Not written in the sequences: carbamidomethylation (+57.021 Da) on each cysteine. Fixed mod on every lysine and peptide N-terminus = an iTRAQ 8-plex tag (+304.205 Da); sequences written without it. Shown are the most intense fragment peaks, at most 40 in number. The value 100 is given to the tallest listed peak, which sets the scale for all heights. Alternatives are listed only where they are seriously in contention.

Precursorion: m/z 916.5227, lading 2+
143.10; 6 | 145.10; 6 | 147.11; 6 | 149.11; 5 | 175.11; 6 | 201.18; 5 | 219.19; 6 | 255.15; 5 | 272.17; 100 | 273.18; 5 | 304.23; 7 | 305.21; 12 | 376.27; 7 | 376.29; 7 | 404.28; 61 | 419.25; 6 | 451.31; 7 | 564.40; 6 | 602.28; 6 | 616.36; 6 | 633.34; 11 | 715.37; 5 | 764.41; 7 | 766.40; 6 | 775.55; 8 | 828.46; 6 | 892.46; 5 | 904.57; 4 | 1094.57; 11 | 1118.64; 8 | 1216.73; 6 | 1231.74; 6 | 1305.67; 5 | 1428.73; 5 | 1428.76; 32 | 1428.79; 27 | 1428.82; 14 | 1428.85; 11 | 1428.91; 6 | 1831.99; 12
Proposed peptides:
  VPDFELLLLTDPR | secure, 99%
Modified residues: only the fixed ones
Calculated monoisotopic mass: 1831.0398 Da
Precursor error: -4.9 ppm
Intensity explained: 50%
Bonds covered: 6 of 12
Protein match: Myozenin 2 (MYOZ2, A0ABI7XLX0)
Protein positions: 232-244
Organism: Felis catus
Stretches of unproven order: P2-D3, F4-E5, L8-D11
Fragment assignments:
143.10; 6 unknown | 145.10; 6 unknown | 147.11; 6 unknown | 149.11; 5 unknown | 175.11; 6 y1 | 201.18; 5 unknown | 219.19; 6 unknown | 255.15; 5 y2-17 | 272.17; 100 y2 | 273.18; 5 unknown | 304.23; 7 unknown | 305.21; 12 cleaved tag | 376.27; 7 unknown | 376.29; 7 unknown | 404.28; 61 b1 | 419.25; 6 unknown | 451.31; 7 unknown | 564.40; 6 unknown | 602.28; 6 unknown | 616.36; 6 b3 | 633.34; 11 unknown | 715.37; 5 unknown | 764.41; 7 unknown | 766.40; 6 unknown | 775.55; 8 unknown | 828.46; 6 unknown | 892.46; 5 b5 | 904.57; 4 unknown | 1094.57; 11 unknown | 1118.64; 8 b7 | 1216.73; 6 unknown | 1231.74; 6 unknown | 1305.67; 5 unknown | 1428.73; 5 unknown | 1428.76; 32 y12 | 1428.79; 27 unknown | 1428.82; 14 unknown | 1428.85; 11 unknown | 1428.91; 6 unknown | 1831.99; 12 unknown

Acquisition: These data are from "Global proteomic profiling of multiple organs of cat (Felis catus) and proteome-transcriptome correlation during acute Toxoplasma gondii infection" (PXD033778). Organism(s): Felis catus. Recorded for this sample: time: 7 days post-infection. The proteins underwent trypsin digestion. What were the spectra measured on? TripleTOF 5600.